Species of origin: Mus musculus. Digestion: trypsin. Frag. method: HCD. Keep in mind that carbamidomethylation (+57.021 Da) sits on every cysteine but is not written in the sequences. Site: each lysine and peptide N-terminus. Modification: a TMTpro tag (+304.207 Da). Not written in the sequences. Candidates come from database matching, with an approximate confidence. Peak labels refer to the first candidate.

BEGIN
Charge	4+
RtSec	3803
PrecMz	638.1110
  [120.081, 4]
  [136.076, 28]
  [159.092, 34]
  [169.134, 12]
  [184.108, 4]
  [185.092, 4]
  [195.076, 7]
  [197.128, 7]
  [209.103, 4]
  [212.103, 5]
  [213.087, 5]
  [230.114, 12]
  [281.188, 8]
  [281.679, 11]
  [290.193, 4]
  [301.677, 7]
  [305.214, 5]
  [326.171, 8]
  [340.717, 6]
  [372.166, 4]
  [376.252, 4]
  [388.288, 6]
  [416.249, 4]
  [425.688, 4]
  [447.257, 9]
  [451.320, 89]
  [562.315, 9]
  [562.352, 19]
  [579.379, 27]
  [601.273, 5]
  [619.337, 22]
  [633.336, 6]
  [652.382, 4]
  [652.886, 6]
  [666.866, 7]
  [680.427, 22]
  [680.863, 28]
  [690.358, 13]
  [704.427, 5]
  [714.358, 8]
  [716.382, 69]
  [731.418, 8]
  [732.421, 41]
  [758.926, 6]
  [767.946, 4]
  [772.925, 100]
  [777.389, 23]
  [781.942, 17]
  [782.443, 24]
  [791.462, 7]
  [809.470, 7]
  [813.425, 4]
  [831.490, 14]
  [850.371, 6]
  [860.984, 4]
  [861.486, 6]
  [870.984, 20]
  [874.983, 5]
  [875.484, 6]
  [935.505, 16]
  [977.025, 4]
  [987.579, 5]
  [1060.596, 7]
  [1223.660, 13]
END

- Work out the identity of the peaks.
  451.320 y1 | 579.379 y2 | 290.193 y2 2+ | 680.427 y3 | 340.717 y3 2+ | 809.470 y4 | 376.252 b1 | 562.315 b3 | 619.337 b4 | 732.421 b5 | 831.490 b6 | 1060.596 b8 | 1223.660 b9 | 680.863 b10 2+ | 716.382 b11 2+ | 772.925 b12 2+ | 870.984 b14 2+ | 935.505 b15 2+ | 562.352 y2-NH3 | 281.679 y2-NH3 2+ | 791.462 y4-H2O | 987.579 y6-H2O | 977.025 b16-H2O 2+ | 704.427 a5 | 169.134 PV-CO internal | 197.128 PV internal | 209.103 HA internal | 212.103 TQ-H2O internal | 230.114 TQ internal | 326.171 PVE internal | 372.166 YHA internal | 136.076 immonium Y | 305.214 whole tag

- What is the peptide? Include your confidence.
    AADGLVTQYHALPVETQK: high, 99%

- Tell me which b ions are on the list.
  b1, b3, b4, b5, b6, b8, b9, b10, b11, b12, b14 and b15.

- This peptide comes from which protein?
  Palmitoyl-protein thioesterase ABHD10, mitochondrial (Abhd10, Q6PE15), residues 169 to 186.